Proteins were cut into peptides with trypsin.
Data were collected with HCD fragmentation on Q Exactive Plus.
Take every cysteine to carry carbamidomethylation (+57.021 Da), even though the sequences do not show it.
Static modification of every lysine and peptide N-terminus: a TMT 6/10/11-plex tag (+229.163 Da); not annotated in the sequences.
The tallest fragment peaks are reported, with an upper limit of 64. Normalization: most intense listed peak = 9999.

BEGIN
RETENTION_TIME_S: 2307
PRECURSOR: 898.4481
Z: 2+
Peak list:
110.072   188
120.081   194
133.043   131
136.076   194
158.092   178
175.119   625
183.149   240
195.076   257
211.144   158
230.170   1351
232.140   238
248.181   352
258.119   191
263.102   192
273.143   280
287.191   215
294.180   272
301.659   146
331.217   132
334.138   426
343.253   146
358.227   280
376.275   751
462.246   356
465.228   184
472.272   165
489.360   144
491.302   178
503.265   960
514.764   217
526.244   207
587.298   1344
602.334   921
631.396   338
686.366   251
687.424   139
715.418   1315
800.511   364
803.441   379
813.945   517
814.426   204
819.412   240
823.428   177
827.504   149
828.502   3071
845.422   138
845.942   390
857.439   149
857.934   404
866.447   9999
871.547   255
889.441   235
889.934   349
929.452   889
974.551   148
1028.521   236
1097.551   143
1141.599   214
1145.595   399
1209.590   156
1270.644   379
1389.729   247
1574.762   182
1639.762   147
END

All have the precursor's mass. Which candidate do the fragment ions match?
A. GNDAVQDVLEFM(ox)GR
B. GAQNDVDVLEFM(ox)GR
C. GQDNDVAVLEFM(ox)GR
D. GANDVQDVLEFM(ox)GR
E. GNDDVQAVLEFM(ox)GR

Answer: D
A count of matched b and y ions gives 12 for A, 10 for B, 8 for C, 14 for D and 8 for E.

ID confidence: 99%
Matched peaks: p-CH4SO 2+ 866.447, whole tag 230.170, b4 587.298, b7 929.452, y1 175.119, y10-CH4SO 1145.595, y7-CH4SO 803.441, b10 1270.644, y4-CH4SO 462.246, p-NH3 2+ 889.934, b2 358.227, b5 686.366, y2 232.140, b8 1028.521, p-H2O 2+ 889.441, b1 287.191, b9 1141.599, y4 526.244, b6 814.426, imm. F 120.081, y1-NH3 158.092, b3 472.272, y10 1209.590